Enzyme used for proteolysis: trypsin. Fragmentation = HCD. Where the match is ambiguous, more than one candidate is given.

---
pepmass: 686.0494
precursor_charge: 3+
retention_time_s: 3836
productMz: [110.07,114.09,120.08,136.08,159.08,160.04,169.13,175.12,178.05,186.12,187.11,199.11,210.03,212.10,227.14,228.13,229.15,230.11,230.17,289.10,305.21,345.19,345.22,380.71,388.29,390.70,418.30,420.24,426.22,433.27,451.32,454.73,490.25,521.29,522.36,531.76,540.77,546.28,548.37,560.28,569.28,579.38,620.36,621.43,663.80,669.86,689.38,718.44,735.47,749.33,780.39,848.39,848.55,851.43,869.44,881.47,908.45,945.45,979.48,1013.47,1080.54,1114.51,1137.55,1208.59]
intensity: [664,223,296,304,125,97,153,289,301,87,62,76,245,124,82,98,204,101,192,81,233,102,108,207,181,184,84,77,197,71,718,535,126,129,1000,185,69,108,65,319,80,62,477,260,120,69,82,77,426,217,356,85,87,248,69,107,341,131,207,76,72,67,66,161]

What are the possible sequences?
#1 [+304.2071]-DTVC[+57.0215]AGATGAINVAK[+304.2071] 0.99

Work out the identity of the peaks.
451.32	y1
522.36	y2
621.43	y3
735.47	y4
848.55	y5
420.24	b1
521.29	b2
620.36	b3
780.39	b4
851.43	b5
908.45	b6
979.48	b7
1080.54	b8
1137.55	b9
1208.59	b10
718.44	y4-NH3
212.10	GAT-H2O internal
230.11	GAT internal
289.10	C[+57.0215]AG internal
305.21	cleaved tag